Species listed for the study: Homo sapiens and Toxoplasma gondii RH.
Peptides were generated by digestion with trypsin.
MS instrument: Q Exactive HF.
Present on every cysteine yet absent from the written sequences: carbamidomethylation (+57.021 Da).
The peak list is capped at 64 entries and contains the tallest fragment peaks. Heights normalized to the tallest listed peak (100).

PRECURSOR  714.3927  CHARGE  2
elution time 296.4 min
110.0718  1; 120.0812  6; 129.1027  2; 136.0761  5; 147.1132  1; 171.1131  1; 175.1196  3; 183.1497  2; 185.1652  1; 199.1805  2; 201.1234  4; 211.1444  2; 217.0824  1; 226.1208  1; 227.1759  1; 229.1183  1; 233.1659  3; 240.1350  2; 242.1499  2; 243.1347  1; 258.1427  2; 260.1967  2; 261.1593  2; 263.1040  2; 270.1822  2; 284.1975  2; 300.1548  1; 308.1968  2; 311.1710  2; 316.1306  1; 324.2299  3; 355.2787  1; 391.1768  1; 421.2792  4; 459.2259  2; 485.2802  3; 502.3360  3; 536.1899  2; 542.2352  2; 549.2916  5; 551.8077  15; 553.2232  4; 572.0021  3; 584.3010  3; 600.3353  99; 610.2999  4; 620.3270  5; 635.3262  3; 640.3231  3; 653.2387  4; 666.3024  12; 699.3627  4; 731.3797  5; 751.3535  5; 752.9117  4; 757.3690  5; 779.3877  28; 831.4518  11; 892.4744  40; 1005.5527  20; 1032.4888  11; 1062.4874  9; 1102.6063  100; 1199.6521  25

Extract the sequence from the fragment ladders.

From precursor m/z 714.3927 and charge 2+, the neutral mass comes to 1426.771 Da.

Take water plus a proton (19.018) as the start and read the y series from the C-terminus:
y1 175.1196: +156.1018 = R
y ion 553.2232: +378.1036 = a stretch of undetermined residues
y ion 666.3024: +113.0792 = L/I
y ion 779.3877: +113.0853 = L/I
y ion 892.4744: +113.0867 = L/I
y ion 1005.5527: +113.0783 = L/I
y ion 1102.6063: +97.0536 = P
y ion 1199.6521: +97.0458 = P
MH+ - last y ion: 228.13 = perhaps D + L/I, or E + V (order unknown)

Result: [228.13 Da]PPLLLL[378.1036 Da]R, incomplete where a mass is shown. Each L may be isoleucine.

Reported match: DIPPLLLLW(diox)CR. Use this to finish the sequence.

The gap of 228.13 is DI, calculated 228.111.
The gap of 378.1036 is W(diox)C(cam), calculated 378.100.
Total: 1426.764 Da calculated, 1426.771 Da from the precursor.

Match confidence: 90%
Fragment annotation: 175.12 -> y1+ | 553.22 -> y3+ | 666.30 -> y4+ | 779.39 -> y5+ | 892.47 -> y6+ | 1005.55 -> y7+ | 1102.61 -> y8+ | 551.81 -> y8++ | 1199.65 -> y9+ | 600.34 -> y9++ | 229.12 -> b2+ | 536.19 -> y3-NH3+ | 201.12 -> a2+ | 183.15 -> int. IP-CO | 199.18 -> int. LL-CO | 211.14 -> int. IP | 227.18 -> int. LL | 308.20 -> int. IPP | 324.23 -> int. PLL | 421.28 -> int. IPPL